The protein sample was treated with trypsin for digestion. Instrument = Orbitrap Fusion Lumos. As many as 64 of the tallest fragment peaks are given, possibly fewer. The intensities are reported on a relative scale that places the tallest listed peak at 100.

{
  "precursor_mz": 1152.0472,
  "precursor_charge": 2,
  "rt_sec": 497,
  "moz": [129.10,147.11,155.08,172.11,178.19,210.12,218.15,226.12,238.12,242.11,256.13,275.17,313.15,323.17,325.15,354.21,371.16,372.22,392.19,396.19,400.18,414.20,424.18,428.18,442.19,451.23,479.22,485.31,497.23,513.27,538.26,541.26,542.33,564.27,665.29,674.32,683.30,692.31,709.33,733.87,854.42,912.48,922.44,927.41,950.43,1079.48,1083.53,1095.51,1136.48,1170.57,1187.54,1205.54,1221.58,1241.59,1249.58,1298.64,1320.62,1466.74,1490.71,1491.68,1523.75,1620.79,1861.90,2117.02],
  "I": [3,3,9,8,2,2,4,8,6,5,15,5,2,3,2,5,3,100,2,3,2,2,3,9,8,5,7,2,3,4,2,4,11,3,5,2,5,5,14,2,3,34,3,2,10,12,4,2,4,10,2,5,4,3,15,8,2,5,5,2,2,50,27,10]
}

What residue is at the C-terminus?
Lysine [K].

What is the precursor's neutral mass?
That works out to 2302.080 Da: (m/z − 1.00728) × 2.

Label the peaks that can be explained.
147.11 [y1 +K] | 218.15 [y2 +A] | 275.17 [y3 +G] | 372.22 [y4 +P] | 485.31 [y5 +I] | 542.33 [y6 +G] | 912.48 [y10] | 1083.53 [y12 +GN] | 1170.57 [y13 +S] | 1241.59 [y14 +A] | 1298.64 [y15 +G] | 1466.74 [y17 +PA] | 733.87 [y17++] | 1523.75 [y18 +G] | 1620.79 [y19 +P] | 854.42 [y20++ +S] | 1861.90 [y22 +PG] | 2117.02 [y25 +PGT] | 442.19 [b5] | 683.30 [b8 +PGS] | 129.10 [y1-H2O] | 354.21 [y4-H2O] | 922.44 [y22-H2O++] | 424.18 [b5-H2O] | 665.29 [b8-H2O] | 256.13 [a3] | 414.20 [a5] | 155.08 [int PG] | 226.12 [int GPA] | 242.11 [int PGS] | 313.15 [int GTPG] | 323.17 [int PGPA] | 371.16 [int PGTD] | 396.19 [int PGSPG] | 428.18 [int PGTDG] | 451.23 [int PGPAGA] | 541.26 [int PGTDGI]

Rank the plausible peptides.
GEPGTPGSPGPAGASGNPGTDGIPGAK
Confidence: 99%
Close rivals: none found